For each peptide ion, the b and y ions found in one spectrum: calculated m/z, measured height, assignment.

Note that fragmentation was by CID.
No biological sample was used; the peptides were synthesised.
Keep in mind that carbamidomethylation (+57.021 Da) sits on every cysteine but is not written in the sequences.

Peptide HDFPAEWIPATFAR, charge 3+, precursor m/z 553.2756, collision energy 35
175.119	1	y1
197.116	1	y3++
200.584	1	b3++
246.156	1	y2
249.111	1	b4++
253.093	1	b2
283.158	1	y5++
284.629	1	b5++
331.685	46	y6++
349.151	1	b6++
388.227	3	y7++
393.224	3	y3
400.162	1	b3
442.190	25	b7++
481.266	2	y8++
494.272	5	y4
547.259	1	b9++
565.309	3	y5
568.251	1	b5
633.301	4	b11++
662.362	100	y6
697.294	8	b6
703.367	1	y12++
706.835	1	b12++
760.880	1	y13++
775.446	2	y7
883.373	26	b7
961.525	1	y8
996.457	16	b8
1090.568	1	y9
1093.510	1	b9

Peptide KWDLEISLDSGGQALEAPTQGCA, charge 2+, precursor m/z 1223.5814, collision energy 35
430.208	4	b3
435.166	3	y4
536.213	16	y5
543.293	3	b4
633.266	100	y6
651.322	2	b12++
672.335	22	b5
704.303	74	y7
715.352	6	b13++
750.870	10	b14++
785.419	39	b6
807.412	4	b15++
833.346	19	y8
872.451	17	b7
907.452	11	b17++
946.430	16	y9
955.978	8	b18++
985.535	42	b8
1006.502	10	b19++
1017.467	31	y10
1070.531	13	b20++
1100.562	72	b9
1145.526	17	y11
1179.057	94	b22++
1187.594	58	b10
1202.547	19	y12
1244.616	10	b11
1259.568	20	y13
1301.637	10	b12
1346.600	53	y14
1429.696	22	b13
1461.627	31	y15
1500.733	41	b14
1574.712	14	y16
1613.817	45	b15
1661.744	41	y17
1742.859	66	b16
1774.828	5	y18
1813.897	96	b17
1903.870	5	y19
1910.949	17	b18

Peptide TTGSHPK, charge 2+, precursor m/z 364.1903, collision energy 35
147.113	5	y1
203.103	25	b2
244.166	8	y2
260.124	3	b3
263.143	4	y5++
291.138	5	b6++
313.666	8	y6++
347.156	100	b4
468.257	8	y4
484.215	7	b5
525.278	60	y5
581.268	1	b6
626.326	2	y6

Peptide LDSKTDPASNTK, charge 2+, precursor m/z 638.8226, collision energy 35
229.118	3	b2
248.160	3	y2
309.166	2	y6++
316.150	2	b3
362.203	2	y3
444.245	4	b4
449.235	4	y4
458.225	1	b9++
481.251	6	y9++
520.273	2	y5
524.767	89	y10++
545.293	4	b5
565.770	2	b11++
582.281	8	y11++
617.325	100	y6
660.320	43	b6
732.352	15	y7
828.410	1	b8
833.400	34	y8
915.442	2	b9
961.495	1	y9
1029.485	3	b10
1048.527	3	y10
1130.532	4	b11

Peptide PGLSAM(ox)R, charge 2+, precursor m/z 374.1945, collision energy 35
155.081	65	b2
175.119	53	y1
268.166	47	b3
297.157	36	y5++
322.154	11	y2
355.198	35	b4
393.191	31	y3
426.235	8	b5
480.223	90	y4
573.270	15	b6
593.308	74	y5
650.329	100	y6

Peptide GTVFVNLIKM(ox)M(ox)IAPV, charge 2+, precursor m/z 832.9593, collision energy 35
258.145	1	b3
286.176	5	y3
399.260	1	y4
405.213	1	b4
411.217	1	y7++
504.282	2	b5
524.301	1	y9++
546.296	2	y5
560.315	3	b10++
581.322	1	y10++
618.325	3	b6
633.833	17	b11++
690.375	25	b12++
693.331	2	y6
704.391	1	y12++
725.893	76	b13++
731.409	2	b7
753.925	1	y13++
774.420	12	b14++
804.449	3	y14++
821.426	5	y7
844.493	3	b8
934.510	2	y8
972.588	2	b9
1047.594	1	y9
1119.623	2	b10
1161.637	1	y10
1260.705	1	y11
1266.658	3	b11
1379.743	21	b12
1450.780	100	b13

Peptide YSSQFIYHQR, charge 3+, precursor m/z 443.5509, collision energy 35
152.092	1	y2++
175.119	3	y1
220.622	1	y3++
251.103	24	b2
302.154	5	y4++
303.178	5	y2
338.135	1	b3
358.696	7	y5++
432.230	100	y6++
440.236	1	y3
466.193	1	b4
496.259	6	y7++
513.738	2	b8++
577.767	1	b9++
603.300	11	y4
613.262	3	b5
716.384	3	y5
726.346	1	b6
863.452	4	y6
889.409	1	b7
991.511	1	y7
1026.468	1	b8

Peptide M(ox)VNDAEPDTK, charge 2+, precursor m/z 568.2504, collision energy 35
247.111	18	b2
248.160	18	y2
295.145	1	y5++
330.664	1	y6++
361.154	7	b3
363.187	3	y3
388.177	1	y7++
445.199	1	y8++
460.240	100	y4
476.181	11	b4
494.733	1	y9++
547.218	15	b5
589.283	18	y5
660.320	17	y6
676.261	51	b6
773.313	1	b7
775.347	17	y7
888.340	11	b8
889.390	75	y8
988.458	3	y9
989.388	4	b9

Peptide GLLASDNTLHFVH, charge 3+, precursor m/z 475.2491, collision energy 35
156.077	1	y1
171.113	11	b2
255.145	1	y2
270.140	1	y4++
284.197	14	b3
355.234	9	b4
377.206	1	y6++
402.214	1	y3
434.227	2	y7++
442.266	2	b5
491.741	7	y8++
511.767	1	b10++
535.257	34	y9++
539.273	1	y4
557.293	1	b6
570.775	70	y10++
585.301	1	b11++
627.317	100	y11++
634.835	1	b12++
652.357	1	y5
671.336	1	b7
753.404	1	y6
772.384	1	b8
867.447	1	y7

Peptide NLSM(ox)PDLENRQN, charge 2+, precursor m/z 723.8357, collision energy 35
228.134	6	b2
261.119	1	y2
315.166	5	b3
387.199	1	y6++
417.220	5	y3
462.202	12	b4
493.239	8	y8++
531.263	11	y4
559.254	2	b5
566.756	22	y9++
593.780	3	b10++
610.272	18	y10++
657.809	20	b11++
660.306	15	y5
666.814	10	y11++
674.281	5	b6
773.390	6	y6
787.365	3	b7
888.417	3	y7
916.408	4	b8
985.470	100	y8
1030.451	2	b9
1132.505	18	y9
1186.552	3	b10
1219.537	13	y10
1314.611	1	b11
1332.621	1	y11

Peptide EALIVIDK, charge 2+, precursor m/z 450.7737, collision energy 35
147.113	1	y1
201.087	1	b2
262.140	8	y2
294.192	1	y5++
314.171	1	b3
350.734	3	y6++
375.224	23	y3
386.252	1	y7++
427.255	1	b4
474.292	100	y4
526.324	1	b5
587.376	9	y5
639.408	1	b6
700.460	4	y6
754.435	1	b7
771.497	1	y7

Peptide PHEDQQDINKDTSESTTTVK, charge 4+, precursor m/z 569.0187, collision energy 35
235.119	6	b2
240.098	4	b4++
246.181	2	y2
275.166	1	y5++
304.127	20	b5++
318.682	15	y6++
347.229	9	y3
364.162	2	b3
368.156	51	b6++
383.203	12	y7++
399.538	1	y11+++
425.670	97	b7++
426.719	19	y8++
440.865	3	b11+++
448.277	23	y4
474.548	23	b12+++
475.247	13	y13+++
477.243	4	y9++
479.188	11	b4
482.212	53	b8++
503.559	17	b13+++
513.590	2	y14+++
534.756	18	y10++
539.233	6	b9++
546.573	51	b14+++
549.324	33	y5
598.804	9	y11++
598.962	9	y16+++
603.281	18	b10++
607.247	15	b5
609.266	1	b16+++
636.356	100	y6
637.304	43	y17+++
655.825	77	y12++
660.794	12	b11++
676.631	1	b18+++
709.654	2	b19+++
711.318	46	b12++
712.367	65	y13++
726.005	1	y19+++
735.306	4	b6
754.834	40	b13++
765.399	36	y7
769.881	79	y14++
819.356	46	b14++
833.910	19	y15++
850.333	20	b7
852.431	6	y8
913.395	1	b16++
953.479	1	y9
963.417	1	b8
963.919	1	b17++
1014.443	1	b18++
1077.460	1	b9

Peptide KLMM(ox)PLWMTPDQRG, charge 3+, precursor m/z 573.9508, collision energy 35
187.117	2	b3++
232.140	2	y2
238.117	1	y4++
242.186	3	b2
286.643	36	y5++
309.161	1	b5++
337.167	21	y6++
360.199	100	y3
373.227	2	b3
402.687	9	y7++
458.743	31	b7++
475.226	12	y4
495.727	9	y8++
520.262	22	b4
524.263	47	b8++
552.269	23	y9++
572.279	1	y5
574.787	1	b9++
617.315	2	b5
673.326	47	y6
674.313	13	y11++
730.399	35	b6
739.833	3	y12++
744.856	2	b12++
796.375	3	y13++
804.367	13	y7
916.478	34	b7
990.446	1	y8
1047.519	9	b8
1103.530	1	y9
1148.567	9	b9

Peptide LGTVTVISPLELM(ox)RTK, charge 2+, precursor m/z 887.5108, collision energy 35
272.160	1	b3
371.229	2	b4
404.262	4	y3
472.277	5	b5
502.284	2	y8++
551.297	5	y4
571.345	14	b6
602.342	6	y10++
651.876	5	y11++
664.381	15	y5
684.429	8	b7
702.400	23	y12++
751.934	9	y13++
771.461	12	b8
793.424	15	y6
802.458	12	y14++
814.458	16	b15++
868.514	5	b9
906.508	3	y7
981.598	1	b10
1003.560	63	y8
1090.593	100	y9
1110.641	4	b11
1203.677	66	y10
1223.725	2	b12
1302.745	17	y11
1370.760	1	b13
1403.793	19	y12
1502.861	1	y13
1526.861	5	b14
1603.909	1	y14
1627.909	6	b15